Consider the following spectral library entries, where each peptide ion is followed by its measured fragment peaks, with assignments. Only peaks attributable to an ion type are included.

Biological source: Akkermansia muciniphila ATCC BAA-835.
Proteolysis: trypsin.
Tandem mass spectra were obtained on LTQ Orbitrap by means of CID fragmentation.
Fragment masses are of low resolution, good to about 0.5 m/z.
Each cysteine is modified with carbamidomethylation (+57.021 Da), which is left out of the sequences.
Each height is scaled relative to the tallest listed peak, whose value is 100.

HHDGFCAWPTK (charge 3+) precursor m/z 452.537
159.2 8 immonium W
275.0 8 b2
297.4 16 b5^2+
345.2 36 y3
377.7 100 b6^2+
381.7 26 y6^2+
413.0 51 b7^2+
497.3 6 b8-18^2+
506.3 39 b8^2+
531.2 42 y4
532.3 8 y4 M+1
594.2 34 b5
602.3 65 y5
603.3 14 y5 M+1
605.2 14 b10^2+
754.2 8 b6
762.2 27 y6
825.2 17 b7
Certainty: confident, 99%

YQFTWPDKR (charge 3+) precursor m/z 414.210
136.1 14 immonium Y
292.1 15 b2
303.2 6 y2
351.3 3 y5^2+
401.7 4 y6^2+
475.4 100 y7^2+
539.4 17 y8^2+
Certainty: confident, 99%